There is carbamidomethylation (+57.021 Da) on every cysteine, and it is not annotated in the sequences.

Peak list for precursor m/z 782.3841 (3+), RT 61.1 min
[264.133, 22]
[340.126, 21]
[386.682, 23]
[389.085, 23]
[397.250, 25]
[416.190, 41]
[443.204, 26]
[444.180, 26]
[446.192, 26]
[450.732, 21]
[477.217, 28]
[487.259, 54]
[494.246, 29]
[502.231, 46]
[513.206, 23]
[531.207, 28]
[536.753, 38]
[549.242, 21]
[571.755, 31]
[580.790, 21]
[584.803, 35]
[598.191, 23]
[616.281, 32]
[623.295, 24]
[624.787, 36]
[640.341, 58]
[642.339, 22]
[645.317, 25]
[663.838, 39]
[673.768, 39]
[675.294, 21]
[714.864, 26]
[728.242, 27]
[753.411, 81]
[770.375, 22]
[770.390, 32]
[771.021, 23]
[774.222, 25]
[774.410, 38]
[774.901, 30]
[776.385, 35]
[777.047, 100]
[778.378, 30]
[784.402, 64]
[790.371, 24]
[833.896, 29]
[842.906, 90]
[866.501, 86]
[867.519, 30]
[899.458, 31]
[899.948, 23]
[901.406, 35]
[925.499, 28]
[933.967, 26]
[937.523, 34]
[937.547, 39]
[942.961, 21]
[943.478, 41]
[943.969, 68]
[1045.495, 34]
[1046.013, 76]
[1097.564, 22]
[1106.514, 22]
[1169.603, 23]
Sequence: QQGFSLEQTSAACALLQDLHK
Conf.: 99%
PTMs: only the fixed ones
Monoisotopic mass: 2344.1481 Da
Bonds covered: 13 of 20
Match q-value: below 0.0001
Marked peaks:
| m/z | ion |
|---|---|
| 397.25 | y3 |
| 416.19 | internal ACAL |
| 443.20 | b4-18 |
| 444.18 | b4-17 |
| 531.21 | b5-17 |
| 584.80 | y10^2+ |
| 623.30 | y5-17 |
| 640.34 | y5 |
| 663.84 | y12^2+ |
| 753.41 | y6 |
| 776.39 | precursor-18^3+ |
| 778.38 | y14^2+ |
| 790.37 | b7 |
| 833.90 | y15-18^2+ |
| 842.91 | y15^2+ |
| 866.50 | y7 |
| 899.46 | y16^2+ |
| 901.41 | b8-17 |
| 933.97 | y17-18^2+ |
| 937.55 | y8 |
| 942.96 | y17^2+ |
| 1097.56 | y9 |
| 1106.51 | b10 |

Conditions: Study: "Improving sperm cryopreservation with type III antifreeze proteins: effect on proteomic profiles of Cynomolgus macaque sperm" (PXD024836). The sample: organism: Macaca fascicularis; material: sperm. The enzyme used for digestion was trypsin. Instrument: timsTOF Pro.